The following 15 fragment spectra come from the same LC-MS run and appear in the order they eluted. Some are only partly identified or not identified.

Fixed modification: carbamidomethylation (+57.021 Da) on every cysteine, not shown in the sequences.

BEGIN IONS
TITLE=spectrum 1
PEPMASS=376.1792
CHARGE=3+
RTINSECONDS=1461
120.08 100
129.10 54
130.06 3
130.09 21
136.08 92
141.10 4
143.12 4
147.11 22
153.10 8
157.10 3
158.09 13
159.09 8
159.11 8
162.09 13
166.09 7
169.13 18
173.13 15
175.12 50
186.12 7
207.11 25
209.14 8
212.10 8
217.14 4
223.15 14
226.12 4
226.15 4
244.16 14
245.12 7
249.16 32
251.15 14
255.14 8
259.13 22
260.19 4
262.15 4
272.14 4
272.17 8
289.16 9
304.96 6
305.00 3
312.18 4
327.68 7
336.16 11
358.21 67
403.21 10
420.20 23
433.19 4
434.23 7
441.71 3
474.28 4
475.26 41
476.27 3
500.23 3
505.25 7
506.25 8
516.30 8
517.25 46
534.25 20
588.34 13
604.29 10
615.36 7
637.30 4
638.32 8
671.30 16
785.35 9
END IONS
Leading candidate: GSVPNHMMPR as its M+1 isotope
Posterior probability: 99%
Modified residues: none
Theoretical neutral mass: 1124.5219 Da
Intensity explained: 14%
Measured neutral mass: 1125.516 Da (M+1 peak)
Annotation: y1-NH3 158.09, y1 175.12, b3-H2O 226.12, y2-NH3 255.14, y2 272.17, y5(2+) 336.16, y3 403.21, y7-NH3(2+) 433.19, y7(2+) 441.71, y4 534.25, y6 785.35

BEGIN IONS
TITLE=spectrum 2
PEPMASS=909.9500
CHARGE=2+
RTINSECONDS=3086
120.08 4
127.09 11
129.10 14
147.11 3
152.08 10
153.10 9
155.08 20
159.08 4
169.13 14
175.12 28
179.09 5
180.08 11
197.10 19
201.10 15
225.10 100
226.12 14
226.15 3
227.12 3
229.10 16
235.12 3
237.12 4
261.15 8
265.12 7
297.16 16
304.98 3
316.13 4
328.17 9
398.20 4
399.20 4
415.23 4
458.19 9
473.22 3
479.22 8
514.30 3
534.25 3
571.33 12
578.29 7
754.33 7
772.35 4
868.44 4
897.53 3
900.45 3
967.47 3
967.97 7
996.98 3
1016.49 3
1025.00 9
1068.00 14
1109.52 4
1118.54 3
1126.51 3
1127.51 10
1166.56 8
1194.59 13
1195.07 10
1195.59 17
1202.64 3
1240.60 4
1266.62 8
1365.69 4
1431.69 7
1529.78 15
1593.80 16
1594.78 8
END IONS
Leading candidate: HSPMVASSTLDIVM(+15.99)ANK as its M+2 isotope
Posterior probability: 85%
Not ruled out: something unlisted (prob. 15%)
Modified residues: oxidation on M14
Theoretical neutral mass: 1815.8859 Da
Intensity explained: 37%
Measured neutral mass: 1817.885 Da (M+2 peak)
Annotation: y1-H2O 129.10, y1 147.11, a2 197.10, b2 225.10, y2 261.15, internal-SPM 316.13, internal-PMV 328.17, internal-PMVA 399.20, y4-CH4SO 415.23, y4 479.22, b5-H2O 534.25, y5 578.29, b11 1126.51, b11 13C 1127.51, y11 1194.59, y11 13C 1195.59

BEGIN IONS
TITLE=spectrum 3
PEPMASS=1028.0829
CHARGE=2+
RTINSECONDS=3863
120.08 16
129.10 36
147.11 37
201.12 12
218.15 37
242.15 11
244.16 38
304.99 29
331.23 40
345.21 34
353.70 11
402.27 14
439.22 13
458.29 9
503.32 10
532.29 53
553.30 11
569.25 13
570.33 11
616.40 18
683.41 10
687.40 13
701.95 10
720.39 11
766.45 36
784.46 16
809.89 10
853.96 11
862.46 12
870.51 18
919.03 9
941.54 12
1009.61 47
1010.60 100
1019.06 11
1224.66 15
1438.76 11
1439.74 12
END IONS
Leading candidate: EVFRPLKPAGEVDLTALAK as its M+1 isotope
Posterior probability: 99%
Modified residues: none
Theoretical neutral mass: 2053.1572 Da
Intensity explained: 46%
Measured neutral mass: 2054.151 Da (M+1 peak)
Annotation: immonium F 120.08, y1-H2O 129.10, y1 147.11, a2 201.12, y2 218.15, y3 331.23, y4 402.27, y5 503.32, b4 532.29, y6 616.40, b16-NH3(2+) 853.96, b16(2+) 862.46, b7 870.51, b17(2+) 919.03, y9-H2O 941.54, p-NH3(2+) 1019.06, b11 1224.66, b13 1438.76

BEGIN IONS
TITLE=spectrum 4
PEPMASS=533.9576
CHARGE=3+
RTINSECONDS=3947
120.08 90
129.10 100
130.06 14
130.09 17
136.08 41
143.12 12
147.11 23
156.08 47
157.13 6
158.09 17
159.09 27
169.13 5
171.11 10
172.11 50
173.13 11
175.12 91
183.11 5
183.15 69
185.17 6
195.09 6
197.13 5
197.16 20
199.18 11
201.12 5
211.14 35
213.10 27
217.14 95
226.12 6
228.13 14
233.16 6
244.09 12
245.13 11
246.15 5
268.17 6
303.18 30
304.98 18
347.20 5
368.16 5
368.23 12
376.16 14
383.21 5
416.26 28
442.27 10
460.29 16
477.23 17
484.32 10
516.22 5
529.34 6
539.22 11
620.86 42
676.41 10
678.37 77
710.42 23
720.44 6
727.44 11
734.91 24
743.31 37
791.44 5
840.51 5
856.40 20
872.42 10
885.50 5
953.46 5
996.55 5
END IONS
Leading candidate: KIEEIKDFLLTAR + an aluminium ion in place of three protons (+23.958 Da) (site open)
Posterior probability: 75%
Not ruled out: something unlisted (prob. 25%)
Measured neutral mass: 1598.851 Da
Annotation: immonium F 120.08, y1-NH3 158.09, y1 175.12, y2 246.15, y3 347.20, b6(2+) 383.21, y4-H2O 442.27, y4 460.29, y6 720.44

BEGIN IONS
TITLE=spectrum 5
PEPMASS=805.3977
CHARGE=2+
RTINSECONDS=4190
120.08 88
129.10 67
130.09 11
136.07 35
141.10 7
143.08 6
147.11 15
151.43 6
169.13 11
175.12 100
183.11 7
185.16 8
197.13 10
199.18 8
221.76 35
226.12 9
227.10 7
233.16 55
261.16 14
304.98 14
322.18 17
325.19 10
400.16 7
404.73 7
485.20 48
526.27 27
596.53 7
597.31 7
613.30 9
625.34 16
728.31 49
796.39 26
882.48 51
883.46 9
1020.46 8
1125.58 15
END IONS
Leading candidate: FISDKDASVVGFFR and a sodium ion in place of a proton (+21.982 Da), position not fixed by the fragments
Posterior probability: 90%
Measured neutral mass: 1608.781 Da
Annotation: immonium F 120.08, y1 175.12, a2 233.16, b2 261.16, y2 322.18, b4 485.20, y4 526.27, b5 613.30, y5 625.34, b6 728.31, p-H2O(2+) 796.39, y8 882.48, y10 1125.58

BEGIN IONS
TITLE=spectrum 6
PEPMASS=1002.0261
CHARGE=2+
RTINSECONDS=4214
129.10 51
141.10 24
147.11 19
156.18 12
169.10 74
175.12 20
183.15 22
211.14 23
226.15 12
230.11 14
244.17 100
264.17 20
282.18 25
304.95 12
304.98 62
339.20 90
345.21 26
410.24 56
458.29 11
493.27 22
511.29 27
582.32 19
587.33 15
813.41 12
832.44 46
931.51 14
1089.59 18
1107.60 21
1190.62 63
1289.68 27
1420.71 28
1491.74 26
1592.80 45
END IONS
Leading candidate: APLQTAMVTSAVSSAELTPK as its M+1 isotope
Posterior probability: 99%
Modified residues: none
Theoretical neutral mass: 2001.0452 Da
Intensity explained: 87%
Measured neutral mass: 2002.038 Da (M+1 peak)
Annotation: y1-H2O 129.10, a2 141.10, y1 147.11, b2 169.10, internal-PL-CO 183.15, internal-PL 211.14, y2-H2O 226.15, internal-QT 230.11, y2 244.17, b3-H2O 264.17, b3 282.18, internal-PLQ 339.20, y3 345.21, b4 410.24, y4 458.29, b5-H2O 493.27, b5 511.29, b6 582.32, y5 587.33, y8 832.44, y9 931.51, y11 1089.59, y12 1190.62, y13 1289.68, y14 1420.71, y15 1491.74, y16 1592.80

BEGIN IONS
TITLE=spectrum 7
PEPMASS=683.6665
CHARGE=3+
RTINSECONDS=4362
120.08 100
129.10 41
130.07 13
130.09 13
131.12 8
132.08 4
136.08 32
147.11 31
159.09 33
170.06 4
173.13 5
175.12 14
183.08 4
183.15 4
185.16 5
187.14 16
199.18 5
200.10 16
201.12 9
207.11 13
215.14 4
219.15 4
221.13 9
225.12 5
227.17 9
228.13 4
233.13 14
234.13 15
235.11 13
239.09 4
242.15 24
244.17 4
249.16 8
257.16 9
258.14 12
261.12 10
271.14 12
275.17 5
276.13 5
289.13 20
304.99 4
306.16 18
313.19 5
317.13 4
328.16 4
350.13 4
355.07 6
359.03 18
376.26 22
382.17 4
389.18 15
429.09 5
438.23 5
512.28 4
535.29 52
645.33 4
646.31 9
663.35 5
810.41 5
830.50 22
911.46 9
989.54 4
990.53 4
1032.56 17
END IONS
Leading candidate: IQAQAFSFDQTFQPYQK as its M+2 isotope
Posterior probability: 99%
Modified residues: none
Theoretical neutral mass: 2045.9847 Da
Intensity explained: 50%
Measured neutral mass: 2047.978 Da (M+2 peak)
Annotation: immonium F 120.08, y1-H2O 129.10, y1-NH3 130.09, immonium Y 136.08, y1 147.11, b2-NH3 225.12, b2 242.15, y2-H2O 257.16, y2-NH3 258.14, internal-AQA 271.14, y2 275.17, b3 313.19, internal-QAQ 328.16, internal-SFD 350.13, internal-QPY 389.18, y3 438.23, b5 512.28, y4 535.29, y5-NH3 646.31, y5 663.35, y6 810.41, y7 911.46

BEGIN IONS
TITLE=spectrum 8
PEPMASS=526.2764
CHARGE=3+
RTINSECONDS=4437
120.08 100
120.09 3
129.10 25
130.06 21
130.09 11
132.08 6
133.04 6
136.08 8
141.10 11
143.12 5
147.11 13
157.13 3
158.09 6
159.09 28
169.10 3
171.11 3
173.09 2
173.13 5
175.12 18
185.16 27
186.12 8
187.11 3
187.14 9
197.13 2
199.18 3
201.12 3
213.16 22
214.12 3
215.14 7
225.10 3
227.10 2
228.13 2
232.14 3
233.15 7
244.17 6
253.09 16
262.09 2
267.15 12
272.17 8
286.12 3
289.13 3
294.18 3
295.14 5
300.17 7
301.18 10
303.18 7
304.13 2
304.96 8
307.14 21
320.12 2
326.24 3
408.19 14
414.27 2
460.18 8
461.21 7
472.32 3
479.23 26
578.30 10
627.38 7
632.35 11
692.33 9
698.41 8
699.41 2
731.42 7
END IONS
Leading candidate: LVIWGTDVNVATCK as its M+1 isotope
Posterior probability: 99%
Modified residues: only the fixed ones
Theoretical neutral mass: 1574.8127 Da
Intensity explained: 38%
Measured neutral mass: 1575.807 Da (M+1 peak)
Annotation: y1-H2O 129.10, y1-NH3 130.09, immonium C(cam) 133.04, y1 147.11, immonium W 159.09, a2 185.16, b2 213.16, y2-H2O 289.13, y2 307.14, b3 326.24, y3 408.19, internal-WGTD 460.18, y4-H2O 461.21, y4 479.23, y5 578.30, y6 692.33

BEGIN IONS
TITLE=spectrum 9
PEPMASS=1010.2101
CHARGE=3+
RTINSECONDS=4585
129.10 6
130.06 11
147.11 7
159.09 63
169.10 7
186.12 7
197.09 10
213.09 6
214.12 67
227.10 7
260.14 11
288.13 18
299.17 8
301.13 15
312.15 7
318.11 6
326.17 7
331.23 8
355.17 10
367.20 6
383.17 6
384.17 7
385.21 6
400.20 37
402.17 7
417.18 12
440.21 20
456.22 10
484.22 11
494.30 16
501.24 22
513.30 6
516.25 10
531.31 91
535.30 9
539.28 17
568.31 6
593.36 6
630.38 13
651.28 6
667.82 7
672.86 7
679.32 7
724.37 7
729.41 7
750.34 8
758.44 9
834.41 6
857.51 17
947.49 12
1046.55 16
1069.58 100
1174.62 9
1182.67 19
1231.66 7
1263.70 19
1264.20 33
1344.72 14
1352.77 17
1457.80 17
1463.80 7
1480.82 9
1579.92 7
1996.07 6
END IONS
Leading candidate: VNWTPEVNKEHLVQGLLPDVQVPTSVK as its M+2 isotope
Posterior probability: 99%
Modified residues: none
Theoretical neutral mass: 3025.6237 Da
Intensity explained: 75%
Measured neutral mass: 3027.608 Da (M+2 peak)
Annotation: y1-H2O 129.10, y1 147.11, immonium W 159.09, a2 186.12, b2-NH3 197.09, internal-PD 213.09, b2 214.12, internal-PE 227.10, internal-WT-CO 260.14, internal-WT 288.13, internal-QGL 299.17, internal-NW 301.13, internal-PDV 312.15, internal-PEV 326.17, b3-NH3 383.17, internal-VPTS 385.21, b3 400.20, internal-NWT 402.17, internal-PEVN 440.21, b4-NH3 484.22, b4 501.24, y5-H2O 513.30, y5 531.31, y10(2+) 535.30, internal-PDVQV 539.28, internal-PEVNK 568.31, y6 630.38, b11(2+) 667.82, b12(2+) 724.37, y7 758.44, y8 857.51, y10 1069.58, y11 1182.67, y23(2+) 1263.70, y23(2+) 13C 1264.20, y13 1352.77, y14-NH3 1463.80

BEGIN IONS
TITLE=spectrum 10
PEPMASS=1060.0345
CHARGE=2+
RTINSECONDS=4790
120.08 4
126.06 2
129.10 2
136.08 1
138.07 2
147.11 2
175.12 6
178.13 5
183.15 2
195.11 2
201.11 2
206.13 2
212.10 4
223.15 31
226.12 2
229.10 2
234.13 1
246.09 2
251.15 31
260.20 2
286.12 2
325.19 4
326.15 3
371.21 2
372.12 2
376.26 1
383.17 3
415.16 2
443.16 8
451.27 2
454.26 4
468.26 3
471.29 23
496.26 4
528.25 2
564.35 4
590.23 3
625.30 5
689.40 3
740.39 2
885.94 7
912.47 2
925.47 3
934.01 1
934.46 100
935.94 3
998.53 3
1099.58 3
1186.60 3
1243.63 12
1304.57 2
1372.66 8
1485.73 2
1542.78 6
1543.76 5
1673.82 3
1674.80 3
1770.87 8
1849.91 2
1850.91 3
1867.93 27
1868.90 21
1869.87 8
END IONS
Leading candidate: HLPPMGLEGSTSFAELLYR as its M+1 isotope
Posterior probability: 99%
Modified residues: none
Theoretical neutral mass: 2117.0616 Da
Intensity explained: 69%
Measured neutral mass: 2118.054 Da (M+1 peak)
Annotation: immonium F 120.08, immonium Y 136.08, y1 175.12, internal-PP 195.11, internal-PM-CO 201.11, a2 223.15, internal-PM 229.10, b2 251.15, internal-PMG 286.12, internal-PPM 326.15, internal-PPMG 383.17, y3 451.27, internal-PPMGL 496.26, internal-PMGLE 528.25, y4 564.35, internal-PPMGLE 625.30, y16(2+) 885.94, y17-H2O(2+) 925.47, y17(2+) 934.46, y8 998.53, y9 1099.58, y10 1186.60, y11 1243.63, y12 1372.66, y14 1542.78, y15 1673.82, y16 1770.87, y17-H2O 1849.91, y17-NH3 1850.91, y17 1867.93

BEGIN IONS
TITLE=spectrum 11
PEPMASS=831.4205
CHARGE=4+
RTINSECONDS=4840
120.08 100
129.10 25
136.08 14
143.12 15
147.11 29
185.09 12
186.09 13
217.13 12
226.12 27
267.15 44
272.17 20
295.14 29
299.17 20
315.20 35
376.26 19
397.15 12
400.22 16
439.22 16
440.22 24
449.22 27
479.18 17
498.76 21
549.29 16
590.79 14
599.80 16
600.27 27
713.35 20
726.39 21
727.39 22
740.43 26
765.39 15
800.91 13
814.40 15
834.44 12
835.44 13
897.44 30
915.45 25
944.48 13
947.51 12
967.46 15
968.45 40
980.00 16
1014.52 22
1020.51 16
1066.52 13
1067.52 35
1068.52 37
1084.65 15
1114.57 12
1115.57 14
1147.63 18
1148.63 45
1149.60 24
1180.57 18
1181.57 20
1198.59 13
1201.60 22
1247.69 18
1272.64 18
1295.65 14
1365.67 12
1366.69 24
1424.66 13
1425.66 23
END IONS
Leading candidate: RAEQDLTTVTTFASSLASGLASSASEPAKEPAK as its M+1 isotope
Posterior probability: 99%
Modified residues: none
Theoretical neutral mass: 3320.6736 Da
Intensity explained: 40%
Measured neutral mass: 3321.653 Da (M+1 peak)
Annotation: immonium F 120.08, y1-H2O 129.10, y1 147.11, y3 315.20, b8-H2O(2+) 449.22, b9-H2O(2+) 498.76, b11-H2O(2+) 599.80, b5 600.27, b6 713.35, y7 740.43, y16(2+) 765.39, y17(2+) 800.91, b7 814.40, b8-H2O 897.44, b8 915.45, y20(2+) 944.48, y21(2+) 980.00, b9 1014.52, y11 1114.57, b10 1115.57, b11-H2O 1198.59, y12 1201.60, y13 1272.64

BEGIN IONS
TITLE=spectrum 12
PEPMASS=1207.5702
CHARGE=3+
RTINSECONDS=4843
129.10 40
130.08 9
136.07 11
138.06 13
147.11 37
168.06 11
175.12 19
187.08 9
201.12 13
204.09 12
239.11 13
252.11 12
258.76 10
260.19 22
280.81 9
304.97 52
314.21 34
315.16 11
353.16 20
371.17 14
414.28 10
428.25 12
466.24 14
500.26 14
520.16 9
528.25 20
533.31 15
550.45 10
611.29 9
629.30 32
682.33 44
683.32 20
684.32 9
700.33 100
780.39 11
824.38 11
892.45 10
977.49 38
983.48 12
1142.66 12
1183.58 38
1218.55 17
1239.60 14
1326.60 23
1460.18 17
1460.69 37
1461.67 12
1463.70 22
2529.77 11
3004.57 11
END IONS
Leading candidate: LYNHTAPWSLPSALSTQSNSHSFDSDLECLLK as its M+2 isotope
Posterior probability: 90%
Modified residues: only the fixed ones
Theoretical neutral mass: 3617.7097 Da
Intensity explained: 69%
Measured neutral mass: 3619.689 Da (M+2 peak)
Annotation: y1-H2O 129.10, y1-NH3 130.08, immonium Y 136.07, y1 147.11, internal-SL 201.12, internal-HT 239.11, internal-NH 252.11, y2 260.19, internal-PWS-H2O 353.16, internal-PWS 371.17, a4 500.26, b4 528.25, y4 533.31, b5-H2O 611.29, b5 629.30, b6-H2O 682.33, b6-NH3 683.32, b6 700.33, y14-NH3(2+) 824.38, y8 977.49, b8 983.48, b10 1183.58, y22(2+) 1218.55, y10 1239.60, y11 1326.60, y26(2+) 1460.18, y26(2+) 13C 1460.69, y12 1463.70

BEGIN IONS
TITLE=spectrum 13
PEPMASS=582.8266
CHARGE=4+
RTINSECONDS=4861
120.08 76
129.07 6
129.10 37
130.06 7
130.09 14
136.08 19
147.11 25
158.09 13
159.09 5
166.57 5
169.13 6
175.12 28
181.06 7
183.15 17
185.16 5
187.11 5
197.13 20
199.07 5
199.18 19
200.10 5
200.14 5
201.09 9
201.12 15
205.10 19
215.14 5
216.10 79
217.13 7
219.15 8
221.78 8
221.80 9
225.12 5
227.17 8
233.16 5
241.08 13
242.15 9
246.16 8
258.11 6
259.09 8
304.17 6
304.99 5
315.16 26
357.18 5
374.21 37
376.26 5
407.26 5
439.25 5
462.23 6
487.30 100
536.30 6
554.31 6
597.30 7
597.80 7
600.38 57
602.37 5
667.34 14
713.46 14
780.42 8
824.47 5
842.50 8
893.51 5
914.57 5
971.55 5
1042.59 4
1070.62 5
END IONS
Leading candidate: SQVFSKPILDLGAEELILQAR as its M+1 isotope
Posterior probability: 99%
Modified residues: none
Theoretical neutral mass: 2326.2896 Da
Intensity explained: 61%
Measured neutral mass: 2327.277 Da (M+1 peak)
Annotation: immonium F 120.08, internal-GA 129.07, y1-NH3 158.09, y1 175.12, b2-NH3 199.07, internal-IL-CO 199.18, internal-QA 200.10, internal-AE 201.09, b2 216.10, internal-IL 227.17, internal-EE-H2O 241.08, internal-LQ 242.15, y2 246.16, internal-GAE 258.11, internal-EE 259.09, b3 315.16, y3 374.21, internal-PILD 439.25, b4 462.23, y4 487.30, y5 600.38, y6 713.46, y7 842.50, y8 971.55, y9 1042.59

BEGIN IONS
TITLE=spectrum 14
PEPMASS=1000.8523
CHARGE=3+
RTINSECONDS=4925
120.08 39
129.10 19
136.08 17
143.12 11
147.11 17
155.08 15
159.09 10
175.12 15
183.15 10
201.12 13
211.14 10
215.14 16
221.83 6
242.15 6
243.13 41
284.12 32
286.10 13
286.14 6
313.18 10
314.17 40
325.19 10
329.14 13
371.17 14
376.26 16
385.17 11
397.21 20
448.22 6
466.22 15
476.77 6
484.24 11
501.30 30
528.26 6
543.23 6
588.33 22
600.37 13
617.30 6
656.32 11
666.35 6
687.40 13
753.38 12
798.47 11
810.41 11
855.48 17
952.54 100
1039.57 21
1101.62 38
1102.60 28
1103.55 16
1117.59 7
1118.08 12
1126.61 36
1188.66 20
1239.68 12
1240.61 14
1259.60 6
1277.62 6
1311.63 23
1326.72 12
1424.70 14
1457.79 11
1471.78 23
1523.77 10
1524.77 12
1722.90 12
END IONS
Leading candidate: DTSVGTLSQAGFLPGELSLSSPGPLSPSGIK as its M+1 isotope
Posterior probability: 90%
Modified residues: none
Theoretical neutral mass: 2998.5499 Da
Intensity explained: 45%
Measured neutral mass: 2999.535 Da (M+1 peak)
Annotation: immonium F 120.08, y1-H2O 129.10, y1 147.11, y5-H2O(2+) 242.15, internal-PGE 284.12, b3-H2O 286.10, internal-SSPG 329.14, b4-H2O 385.17, internal-LPGE 397.21, y10(2+) 476.77, internal-PGELS 484.24, y5 501.30, b6-H2O 543.23, y6 588.33, b7-H2O 656.32, y8 798.47, y9 855.48, y10 952.54, y11 1039.57, y12 1126.61, y13 1239.68, b13 1277.62, y14 1326.72, y18 1722.90

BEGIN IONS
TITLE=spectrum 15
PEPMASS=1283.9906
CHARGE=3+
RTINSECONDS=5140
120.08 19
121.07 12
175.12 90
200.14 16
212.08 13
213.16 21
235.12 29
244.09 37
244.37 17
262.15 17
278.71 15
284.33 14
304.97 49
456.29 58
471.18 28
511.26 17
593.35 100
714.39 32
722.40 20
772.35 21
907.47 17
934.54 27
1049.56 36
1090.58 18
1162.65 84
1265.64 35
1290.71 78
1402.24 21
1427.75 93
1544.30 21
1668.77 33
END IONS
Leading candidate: DQASSLCPWPHYLLPDTNVLLHQIDVLEHPAIR as its M+2 isotope
Posterior probability: 90%
Modified residues: only the fixed ones
Theoretical neutral mass: 3846.9516 Da
Intensity explained: 65%
Measured neutral mass: 3848.950 Da (M+2 peak)
Annotation: y1 175.12, internal-VL 213.16, internal-PH 235.12, b2 244.09, y4 456.29, b5-H2O 471.18, internal-PHYL 511.26, y5 593.35, y12(2+) 714.39, y8 934.54, y9 1049.56, y19(2+) 1090.58, y10 1162.65, y11 1290.71, y24(2+) 1402.24, b14 1668.77

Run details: The sample is from Mus musculus. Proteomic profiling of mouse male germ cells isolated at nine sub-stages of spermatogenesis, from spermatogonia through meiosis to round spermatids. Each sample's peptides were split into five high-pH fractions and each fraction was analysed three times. Recorded for this sample: material: male germ cells; fraction: fraction 4. The digesting enzyme was trypsin. Recorded with HCD fragmentation (instrument: Q Exactive HF).